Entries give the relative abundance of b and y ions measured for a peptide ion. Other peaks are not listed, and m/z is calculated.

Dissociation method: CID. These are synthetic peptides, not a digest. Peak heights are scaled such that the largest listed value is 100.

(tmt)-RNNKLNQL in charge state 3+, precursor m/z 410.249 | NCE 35
132.102 5 y1
308.195 5 y5^2
374.203 3 y3
428.272 3 b5^2
485.293 41 b6^2
549.323 100 b7^2

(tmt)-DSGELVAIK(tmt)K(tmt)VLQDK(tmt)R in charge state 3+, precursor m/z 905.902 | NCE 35
345.197 3 b1
432.229 1 b2
532.377 43 y2
618.293 6 b4
647.404 2 y3
672.940 2 y7^2
686.416 2 b9^2
731.377 6 b5
775.462 2 y4
830.446 8 b6
851.569 4 y8^2
865.045 9 b10^2
888.546 4 y5
914.579 6 b11^2
943.630 5 y10^2
971.121 4 b12^2
987.615 2 y6
993.164 2 y11^2
1014.567 3 b8
1035.151 4 b13^2
1049.706 4 y12^2
1092.664 100 b14^2
1114.227 1 y13^2
1142.738 4 y14^2
1186.254 12 y15^2
1271.293 12 b15^2
1344.873 1 y7
1371.825 1 b9

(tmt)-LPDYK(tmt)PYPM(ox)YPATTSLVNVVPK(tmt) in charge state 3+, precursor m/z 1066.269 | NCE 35
343.254 10 b1
376.276 15 y1
473.328 89 y2
538.331 7 b5^2
542.850 1 y8^2
555.334 26 b3
572.397 25 y3
586.858 4 b6^2
668.389 16 b7^2
671.465 14 y4
718.397 3 b4
727.943 4 y12^2
785.508 26 y5
790.433 10 b9^2
809.474 5 y13^2
871.965 23 b10^2
882.992 3 y14^2
884.577 28 y6
920.491 5 b11^2
931.518 11 y15^2
956.010 12 b12^2
997.661 8 y7
1006.534 18 b13^2
1013.050 10 y16^2
1075.655 12 b5
1084.693 6 y8
1100.574 12 b15^2
1157.116 24 b16^2
1185.740 5 y9
1206.650 52 b17^2
1240.205 5 y18^2
1263.671 37 b18^2
1286.788 7 y10
1313.206 65 b19^2
1321.737 33 y19^2
1335.771 16 b7
1357.825 3 y11
1362.740 100 b20^2
1411.266 4 b21^2
1427.777 28 y21^2
1432.824 2 b8
1454.878 14 y12
1579.859 3 b9
1617.941 3 y13
1742.923 6 b10
1862.030 3 y15
1911.013 2 b12

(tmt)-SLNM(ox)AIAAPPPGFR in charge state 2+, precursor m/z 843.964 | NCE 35
670.367 8 y6
741.404 2 y7
812.441 100 y8
875.486 1 b6
925.525 1 y9
946.523 1 b7
1017.560 6 b8

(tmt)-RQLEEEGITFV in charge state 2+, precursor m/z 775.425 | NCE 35
265.155 5 y2
366.202 2 y3
386.271 3 b1
443.253 11 b5^2
507.775 31 b6^2
514.330 3 b2
536.308 37 y5
592.827 48 b8^2
627.414 6 b3
643.351 100 b9^2
665.350 2 y6
716.885 62 b10^2
756.457 15 b4
885.499 12 b5
1014.542 10 b6
1071.563 11 b7
1184.647 29 b8
1285.695 12 b9

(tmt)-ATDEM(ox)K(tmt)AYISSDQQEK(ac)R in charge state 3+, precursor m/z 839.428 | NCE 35
301.207 4 b1
345.224 24 y2
402.255 4 b2
466.725 1 y7^2
474.267 5 y3
510.241 1 y8^2
517.282 59 b3
566.783 3 y9^2
575.813 13 b6^2
602.326 7 y4
611.331 21 b7^2
646.325 17 b4
648.315 5 y10^2
683.833 3 y11^2
692.863 39 b8^2
730.384 80 y5
749.405 37 b9^2
793.360 19 b5
845.411 2 y6
862.462 100 y12^2
893.950 91 b12^2
932.443 14 y7
935.980 10 y13^2
957.980 4 b13^2
1000.501 54 y14^2
1019.475 34 y8
1022.009 15 b14^2
1058.015 6 y15^2
1086.530 35 b15^2
1108.539 11 y16^2
1132.559 19 y9
1150.618 27 b6
1171.583 12 b16^2
1221.655 2 b7
1295.623 11 y10
1366.660 4 y11

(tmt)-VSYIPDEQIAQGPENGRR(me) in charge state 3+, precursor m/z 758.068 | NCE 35
258.654 3 y4^2
329.239 5 b1
371.701 2 y6^2
400.212 3 y7^2
416.271 4 b2
464.241 1 y8^2
499.760 5 y9^2
516.300 3 y4
556.302 2 y10^2
579.334 14 b3
620.331 17 y11^2
684.853 100 y12^2
692.418 54 b4
742.395 6 y6
790.892 15 y14^2
799.417 2 y7
847.434 5 y15^2
904.498 41 b6
927.476 1 y8
928.966 2 y16^2
972.482 37 y17^2
998.513 2 y9
1033.540 11 b7
1042.534 14 b17^2
1161.599 10 b8
1274.683 3 b9
1345.720 2 b10
1473.779 1 b11
1756.896 3 b14

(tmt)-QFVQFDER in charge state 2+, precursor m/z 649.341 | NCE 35
304.162 84 y2
358.229 12 b1
419.188 1 y3
505.297 13 b2
566.257 2 y4
604.366 16 b3
694.315 4 y5
732.424 17 b4
793.384 6 y6
879.493 8 b5
940.452 14 y7
994.520 100 b6
1123.562 11 b7

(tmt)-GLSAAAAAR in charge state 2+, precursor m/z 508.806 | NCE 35
175.119 39 y1
194.619 1 y4^2
230.137 38 y5^2
246.156 4 y2
287.192 17 b1
309.172 2 y7^2
317.193 4 y3
365.714 7 y8^2
388.230 8 y4
400.276 20 b2
459.267 15 y5
487.308 100 b3
530.305 16 y6
558.345 28 b4
617.337 39 y7
629.382 56 b5
700.419 62 b6
730.421 14 y8
771.456 64 b7
842.493 48 b8

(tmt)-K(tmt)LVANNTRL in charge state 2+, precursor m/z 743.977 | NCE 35
492.834 10 b5^2
549.855 15 b6^2
587.428 40 b1
600.379 30 b7^2
617.337 5 y5
678.430 100 b8^2
700.512 25 b2
787.442 20 y7
799.581 25 b3
870.618 10 b4
900.526 35 y8
984.661 10 b5
1098.703 10 b6
1199.751 5 b7

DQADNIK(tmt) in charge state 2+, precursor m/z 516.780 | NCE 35
244.093 13 b2
315.130 7 b3
376.276 100 y1
395.237 3 y5^2
430.157 6 b4
459.266 3 y6^2
489.360 15 y2
544.200 5 b5
603.403 12 y3
657.284 30 b6
718.430 12 y4
789.467 20 y5

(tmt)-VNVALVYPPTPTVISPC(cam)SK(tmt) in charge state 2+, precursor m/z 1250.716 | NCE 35
376.276 1 y1
443.282 3 b2
542.350 8 b3
613.387 19 b4
720.391 9 y4
726.471 29 b5
756.918 4 y12^2
807.423 8 y5
825.540 64 b6
838.450 2 y13^2
920.507 4 y6
988.603 87 b7
1019.576 2 y7
1029.579 1 y17^2
1085.656 2 b8
1086.600 1 y18^2
1217.676 10 y9
1283.756 2 b10
1318.724 2 y10
1415.777 7 y11
1481.857 1 b12
1512.829 100 y12
1580.925 2 b13
1675.893 39 y13
1694.009 3 b14
1774.961 5 y14
1781.041 3 b15
1888.045 2 y15
1959.082 2 y16